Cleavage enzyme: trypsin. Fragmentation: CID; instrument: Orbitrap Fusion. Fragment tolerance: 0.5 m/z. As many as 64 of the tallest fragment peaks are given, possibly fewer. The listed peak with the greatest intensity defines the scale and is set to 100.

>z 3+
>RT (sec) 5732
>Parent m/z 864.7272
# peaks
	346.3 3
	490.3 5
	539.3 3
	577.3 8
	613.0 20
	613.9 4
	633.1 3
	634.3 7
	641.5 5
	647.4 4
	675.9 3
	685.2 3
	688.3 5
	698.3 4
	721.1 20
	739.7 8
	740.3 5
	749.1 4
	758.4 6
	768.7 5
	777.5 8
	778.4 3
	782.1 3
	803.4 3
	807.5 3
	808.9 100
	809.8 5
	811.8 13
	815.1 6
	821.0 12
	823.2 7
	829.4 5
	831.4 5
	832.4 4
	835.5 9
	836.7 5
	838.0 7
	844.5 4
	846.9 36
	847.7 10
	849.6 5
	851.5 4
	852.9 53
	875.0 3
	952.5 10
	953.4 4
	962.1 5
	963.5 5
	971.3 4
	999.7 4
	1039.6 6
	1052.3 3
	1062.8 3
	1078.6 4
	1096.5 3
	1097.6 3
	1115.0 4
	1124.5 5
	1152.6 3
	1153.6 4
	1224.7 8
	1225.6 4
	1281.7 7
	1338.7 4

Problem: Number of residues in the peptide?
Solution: Length: 26 residues.

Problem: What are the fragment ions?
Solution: 346.3 -> y4, 490.3 -> y6 +GS, 577.3 -> y7 +S, 634.3 -> y8 +G, 952.5 -> y12, 1039.6 -> y13 +S, 1096.5 -> y14 +G, 1153.6 -> y15 +G, 758.4 -> y19^2+, 688.3 -> b4, 835.5 -> b5 +F, 963.5 -> b6 +Q, 1224.7 -> b8 +NF, 613.0 -> b8^2+, 1281.7 -> b9 +G, 1338.7 -> b10 +G, 777.5 -> b13^2+ +TGG, 821.0 -> b14^2+ +S, 1152.6 -> b23^2+, 811.8 -> b14-H2O^2+, 836.7 -> b5 M+1, 953.4 -> y12 M+1, 1225.6 -> b8 M+1

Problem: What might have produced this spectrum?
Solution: [TMT6plex]-QAQMFQNFGGTGGSSGSSGSGSGGGR
Assignment confidence: 99%

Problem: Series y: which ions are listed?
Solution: y4, y6, y7, y8, y12, y13, y14, y15 and y19.